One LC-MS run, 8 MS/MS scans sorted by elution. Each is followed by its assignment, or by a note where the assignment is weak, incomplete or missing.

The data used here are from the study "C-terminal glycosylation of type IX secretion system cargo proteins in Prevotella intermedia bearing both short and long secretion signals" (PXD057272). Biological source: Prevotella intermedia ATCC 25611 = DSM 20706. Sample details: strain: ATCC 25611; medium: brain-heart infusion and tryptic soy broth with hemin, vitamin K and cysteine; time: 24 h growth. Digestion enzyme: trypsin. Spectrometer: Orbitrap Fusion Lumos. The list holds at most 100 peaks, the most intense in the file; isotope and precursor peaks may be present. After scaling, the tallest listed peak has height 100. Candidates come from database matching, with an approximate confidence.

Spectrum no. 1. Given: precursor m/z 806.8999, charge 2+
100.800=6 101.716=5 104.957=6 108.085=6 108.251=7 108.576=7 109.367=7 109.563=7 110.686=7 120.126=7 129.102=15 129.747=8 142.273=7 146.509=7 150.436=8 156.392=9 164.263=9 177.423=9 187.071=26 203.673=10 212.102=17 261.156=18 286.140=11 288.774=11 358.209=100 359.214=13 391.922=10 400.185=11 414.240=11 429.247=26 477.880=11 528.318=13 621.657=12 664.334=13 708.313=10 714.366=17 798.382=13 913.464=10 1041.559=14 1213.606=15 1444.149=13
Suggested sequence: DAVNGN[+0.9840]KQAADVAPNK, highly likely, 85%
Peak assignments:
129.10  y1-H2O
187.07  b2
212.10  internal PN
261.16  y2
286.14  b3
358.21  y3
359.21  y3 13C
400.19  b4
429.25  y4
528.32  y5
664.33  y13 2+
714.37  y7
798.38  p-NH3 2+
913.46  y9
1041.56  y10
1213.61  y12

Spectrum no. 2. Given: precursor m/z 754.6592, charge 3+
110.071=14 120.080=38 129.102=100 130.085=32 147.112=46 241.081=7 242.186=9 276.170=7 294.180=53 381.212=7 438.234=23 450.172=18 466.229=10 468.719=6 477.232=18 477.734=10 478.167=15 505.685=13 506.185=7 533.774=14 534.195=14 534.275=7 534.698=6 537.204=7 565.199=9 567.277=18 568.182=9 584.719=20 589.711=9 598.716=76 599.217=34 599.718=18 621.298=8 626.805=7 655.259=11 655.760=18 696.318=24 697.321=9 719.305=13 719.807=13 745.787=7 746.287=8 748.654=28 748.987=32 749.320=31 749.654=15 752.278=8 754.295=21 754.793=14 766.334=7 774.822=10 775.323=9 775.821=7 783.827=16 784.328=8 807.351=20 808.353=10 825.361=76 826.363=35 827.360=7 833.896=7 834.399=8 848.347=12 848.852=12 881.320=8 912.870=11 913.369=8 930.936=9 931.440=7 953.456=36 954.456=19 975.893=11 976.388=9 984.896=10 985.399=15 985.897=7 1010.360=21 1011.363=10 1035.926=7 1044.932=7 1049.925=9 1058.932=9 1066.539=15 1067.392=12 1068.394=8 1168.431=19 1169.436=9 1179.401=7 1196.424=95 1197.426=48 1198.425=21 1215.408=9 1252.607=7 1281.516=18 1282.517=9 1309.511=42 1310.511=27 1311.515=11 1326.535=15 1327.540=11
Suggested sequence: C[+39.9949]EEGHREEGELKEEEGSFK, more likely than not, 75%
Peak assignments:
110.07  imm H
120.08  imm F
129.10  y1-H2O
130.09  y1-NH3
147.11  y1
242.19  internal LK
276.17  y2-H2O
294.18  y2
381.21  y3
438.23  y4
468.72  y8-NH3 2+
477.23  y8 2+
477.73  y8 2+ 13C
505.69  b8 2+
506.19  b8 2+ 13C
533.77  y9 2+
534.20  b9 2+
534.28  y9 2+ 13C
534.70  b9 2+ 13C
567.28  y5
589.71  b10-H2O 2+
598.72  b10 2+
599.22  b10 2+ 13C
599.72  b10 2+ 13C2
626.81  y11 2+
655.26  b11 2+
655.76  b11 2+ 13C
696.32  y6
697.32  y6 13C
719.31  b12 2+
719.81  b12 2+ 13C
748.65  p-H2O 3+
748.99  p-H2O 3+ 13C
749.32  p-H2O 3+ 13C2
749.65  p-H2O 3+ 13C3
752.28  b6
774.82  b13-H2O 2+
775.32  b13-H2O 2+ 13C
775.82  b13-H2O 2+ 13C2
783.83  b13 2+
784.33  b13 2+ 13C
807.35  y7-H2O
808.35  y7-H2O 13C
825.36  y7
826.36  y7 13C
827.36  y7 13C2
833.90  y14 2+
834.40  y14 2+ 13C
848.35  b14 2+
848.85  b14 2+ 13C
881.32  b7
912.87  b15 2+
913.37  b15 2+ 13C
930.94  y16 2+
931.44  y16 2+ 13C
953.46  y8
954.46  y8 13C
975.89  b17-H2O 2+
976.39  b17-H2O 2+ 13C
984.90  b17 2+
985.40  b17 2+ 13C
985.90  b17 2+ 13C2
1010.36  b8
1011.36  b8 13C
1049.93  b18-NH3 2+
1066.54  y9
1067.39  b9
1068.39  b9 13C
1168.43  a10
1169.44  a10 13C
1179.40  b10-NH3
1196.42  b10
1197.43  b10 13C
1198.43  b10 13C2
1252.61  y11
1281.52  a11
1282.52  a11 13C
1309.51  b11
1310.51  b11 13C
1311.52  b11 13C2

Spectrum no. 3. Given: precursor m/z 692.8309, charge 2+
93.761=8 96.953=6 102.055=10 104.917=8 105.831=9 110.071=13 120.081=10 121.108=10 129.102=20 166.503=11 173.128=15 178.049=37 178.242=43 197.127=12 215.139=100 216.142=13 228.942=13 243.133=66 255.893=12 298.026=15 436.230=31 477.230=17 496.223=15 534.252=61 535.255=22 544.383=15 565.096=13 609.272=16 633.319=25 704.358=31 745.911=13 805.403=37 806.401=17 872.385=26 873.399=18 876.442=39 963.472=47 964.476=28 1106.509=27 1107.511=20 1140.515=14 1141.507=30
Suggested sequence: QEYSATAVGNTDK isolated at M+1, highly likely, 90%
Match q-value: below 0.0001
Peak assignments:
102.06  imm E
129.10  y1-H2O
477.23  y4
534.25  y5
535.26  y5 13C
633.32  y6
704.36  y7
805.40  y8
806.40  y8 13C
876.44  y9
963.47  y10
964.48  y10 13C

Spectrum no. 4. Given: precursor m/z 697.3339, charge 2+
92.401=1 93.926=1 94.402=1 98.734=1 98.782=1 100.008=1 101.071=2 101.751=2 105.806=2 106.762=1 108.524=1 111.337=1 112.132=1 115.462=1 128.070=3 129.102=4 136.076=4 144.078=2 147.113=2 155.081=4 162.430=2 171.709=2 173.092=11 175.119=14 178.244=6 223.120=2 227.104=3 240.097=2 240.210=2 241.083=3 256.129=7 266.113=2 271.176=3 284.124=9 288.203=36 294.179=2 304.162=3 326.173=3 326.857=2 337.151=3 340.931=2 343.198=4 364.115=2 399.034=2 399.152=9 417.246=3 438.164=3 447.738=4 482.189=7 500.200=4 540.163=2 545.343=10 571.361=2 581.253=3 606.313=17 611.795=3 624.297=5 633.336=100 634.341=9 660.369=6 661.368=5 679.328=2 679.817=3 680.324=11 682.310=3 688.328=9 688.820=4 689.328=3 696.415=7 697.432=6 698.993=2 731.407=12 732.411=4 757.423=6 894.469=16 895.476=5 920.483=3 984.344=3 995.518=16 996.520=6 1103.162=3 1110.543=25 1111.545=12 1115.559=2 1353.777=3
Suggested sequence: [+26.0157]-EQDTYADKLER, highly likely, 85%
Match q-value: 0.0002
Peak assignments:
101.07  imm Q
128.07  a1
136.08  imm Y
175.12  y1
256.13  a2
266.11  b2-H2O
284.12  b2
304.16  y2
399.15  b3
417.25  y3
447.74  y7 2+
482.19  b4-H2O
500.20  b4
545.34  y4
660.37  y5
661.37  y5 13C
688.33  p-H2O 2+
688.82  p-NH3 2+
689.33  p-NH3 2+ 13C
731.41  y6
732.41  y6 13C
894.47  y7
895.48  y7 13C
995.52  y8
996.52  y8 13C
1110.54  y9
1111.55  y9 13C

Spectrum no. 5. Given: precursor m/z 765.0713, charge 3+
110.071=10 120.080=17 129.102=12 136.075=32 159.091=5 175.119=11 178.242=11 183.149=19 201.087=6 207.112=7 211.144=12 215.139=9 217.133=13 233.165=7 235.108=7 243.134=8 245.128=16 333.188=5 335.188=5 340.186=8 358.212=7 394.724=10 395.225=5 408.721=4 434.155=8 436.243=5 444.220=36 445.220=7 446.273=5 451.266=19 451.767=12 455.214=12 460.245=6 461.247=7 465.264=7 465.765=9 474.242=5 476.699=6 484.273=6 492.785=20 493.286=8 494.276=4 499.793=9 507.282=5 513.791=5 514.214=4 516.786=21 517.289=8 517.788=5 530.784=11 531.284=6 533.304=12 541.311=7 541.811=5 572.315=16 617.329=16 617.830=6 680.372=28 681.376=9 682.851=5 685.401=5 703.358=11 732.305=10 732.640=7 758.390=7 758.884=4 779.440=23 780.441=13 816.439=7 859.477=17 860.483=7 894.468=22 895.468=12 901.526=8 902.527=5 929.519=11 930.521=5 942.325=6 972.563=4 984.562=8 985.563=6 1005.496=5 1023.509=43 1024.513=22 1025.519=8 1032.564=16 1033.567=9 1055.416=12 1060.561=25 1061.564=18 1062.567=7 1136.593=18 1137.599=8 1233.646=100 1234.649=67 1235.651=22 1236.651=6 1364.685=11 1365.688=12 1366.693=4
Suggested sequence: RATDKPFLMPIEDVFSITGR, almost certain, 99%
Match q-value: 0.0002
Protein: Elongation factor Tu (tuf, A0A2G9IHV0)
Peak assignments:
120.08  imm F
175.12  y1
183.15  internal PI-CO
207.11  internal FS-CO
211.14  internal PI
215.14  internal IT
217.13  internal PF-CO
235.11  internal FS
243.13  internal IE
245.13  internal PF
333.19  y3
335.19  b6 2+
340.19  internal PIE
358.21  internal PFL
408.72  b7 2+
444.22  b4
445.22  b4 13C
446.27  y4
455.21  internal PIED
465.26  b8 2+
530.78  b9 2+
531.28  b9 2+ 13C
533.30  y5
572.32  b5
617.33  y11 2+
617.83  y11 2+ 13C
680.37  y6
681.38  y6 13C
682.85  y12 2+
779.44  y7
780.44  y7 13C
816.44  b7
894.47  y8
895.47  y8 13C
901.53  a8
902.53  a8 13C
929.52  b8
930.52  b8 13C
1005.50  y9-H2O
1023.51  y9
1024.51  y9 13C
1025.52  y9 13C2
1032.56  a9
1033.57  a9 13C
1060.56  b9
1061.56  b9 13C
1062.57  b9 13C2
1136.59  y10
1137.60  y10 13C
1233.65  y11
1234.65  y11 13C
1235.65  y11 13C2
1236.65  y11 13C3
1364.69  y12
1365.69  y12 13C
1366.69  y12 13C2

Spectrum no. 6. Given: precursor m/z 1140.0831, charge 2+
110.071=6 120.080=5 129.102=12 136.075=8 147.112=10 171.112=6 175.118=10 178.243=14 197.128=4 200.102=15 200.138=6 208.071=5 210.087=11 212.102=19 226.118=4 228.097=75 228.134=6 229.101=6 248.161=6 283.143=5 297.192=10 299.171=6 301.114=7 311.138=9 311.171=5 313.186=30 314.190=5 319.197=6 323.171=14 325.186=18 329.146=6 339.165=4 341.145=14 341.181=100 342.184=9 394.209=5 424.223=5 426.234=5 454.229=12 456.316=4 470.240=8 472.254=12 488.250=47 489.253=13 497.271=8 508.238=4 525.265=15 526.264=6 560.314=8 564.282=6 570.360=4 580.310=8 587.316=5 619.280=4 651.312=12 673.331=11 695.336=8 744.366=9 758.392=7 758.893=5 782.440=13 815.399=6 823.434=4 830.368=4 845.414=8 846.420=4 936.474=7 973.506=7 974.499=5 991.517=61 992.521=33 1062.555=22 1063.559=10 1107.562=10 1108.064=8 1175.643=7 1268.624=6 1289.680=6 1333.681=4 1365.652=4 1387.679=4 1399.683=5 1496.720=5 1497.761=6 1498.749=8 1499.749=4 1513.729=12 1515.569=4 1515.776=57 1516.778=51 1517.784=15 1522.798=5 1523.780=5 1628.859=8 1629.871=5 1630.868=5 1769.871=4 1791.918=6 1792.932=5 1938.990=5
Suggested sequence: [+42.0106]-NALFYLPENLAPAKDNFATK, highly likely, 90%
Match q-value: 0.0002
Peak assignments:
120.08  imm F
129.10  y1-H2O
136.08  imm Y
147.11  y1
200.10  a2
200.14  internal AK
210.09  b2-H2O
228.10  b2
228.13  internal NL
229.10  b2 13C
248.16  y2
283.14  internal FY-CO
297.19  internal PAK
299.17  internal NLA
311.14  internal FY
313.19  a3
314.19  a3 13C
319.20  y3
323.17  b3-H2O
341.15  internal PEN
341.18  b3
342.18  b3 13C
424.22  internal LFY
454.23  internal LPEN
470.24  b4-H2O
488.25  b4
489.25  b4 13C
525.27  internal PENLA
526.26  internal PAKDN
580.31  y5
651.31  b5
673.33  internal PAKDNF
695.34  y6
758.39  y14 2+
758.89  y14 2+ 13C
823.43  y7
973.51  y9-H2O
991.52  y9
992.52  y9 13C
1062.56  y10
1063.56  y10 13C
1175.64  y11
1289.68  y12
1497.76  y14-H2O
1498.75  y14-NH3
1499.75  y14-NH3 13C
1515.78  y14
1516.78  y14 13C
1517.78  y14 13C2
1628.86  y15
1629.87  y15 13C
1630.87  y15 13C2
1791.92  y16
1792.93  y16 13C
1938.99  y17

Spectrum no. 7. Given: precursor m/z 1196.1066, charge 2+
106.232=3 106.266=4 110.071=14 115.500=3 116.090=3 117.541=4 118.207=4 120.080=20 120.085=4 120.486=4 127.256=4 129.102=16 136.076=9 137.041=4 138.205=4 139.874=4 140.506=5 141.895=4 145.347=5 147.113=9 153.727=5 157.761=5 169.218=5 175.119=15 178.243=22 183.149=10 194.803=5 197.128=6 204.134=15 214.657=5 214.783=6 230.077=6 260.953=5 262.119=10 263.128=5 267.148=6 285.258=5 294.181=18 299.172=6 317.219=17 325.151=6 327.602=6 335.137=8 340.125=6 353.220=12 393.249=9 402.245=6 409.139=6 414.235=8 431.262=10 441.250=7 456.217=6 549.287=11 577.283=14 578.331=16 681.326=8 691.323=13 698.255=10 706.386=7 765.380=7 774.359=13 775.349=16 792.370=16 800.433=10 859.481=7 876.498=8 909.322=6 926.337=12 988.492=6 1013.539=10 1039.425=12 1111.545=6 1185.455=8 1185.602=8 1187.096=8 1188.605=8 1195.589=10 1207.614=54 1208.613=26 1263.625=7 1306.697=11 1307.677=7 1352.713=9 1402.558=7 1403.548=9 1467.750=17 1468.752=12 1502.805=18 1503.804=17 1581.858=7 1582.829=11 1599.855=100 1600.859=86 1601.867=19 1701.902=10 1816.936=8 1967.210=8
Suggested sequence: unknown

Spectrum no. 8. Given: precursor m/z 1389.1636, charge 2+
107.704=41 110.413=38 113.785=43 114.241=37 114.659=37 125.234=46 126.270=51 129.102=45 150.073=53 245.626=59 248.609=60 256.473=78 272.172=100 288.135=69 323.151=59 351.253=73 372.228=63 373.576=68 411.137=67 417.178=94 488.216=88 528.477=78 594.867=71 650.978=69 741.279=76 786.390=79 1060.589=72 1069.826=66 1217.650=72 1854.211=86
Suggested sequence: [+26.0157]-NFEANIPM[+15.9949]GFFSYPVSQAADIAAFK, less likely, 35%
Peak assignments:
129.10  y1-H2O
288.14  b2
417.18  b3
488.22  b4
1217.65  y12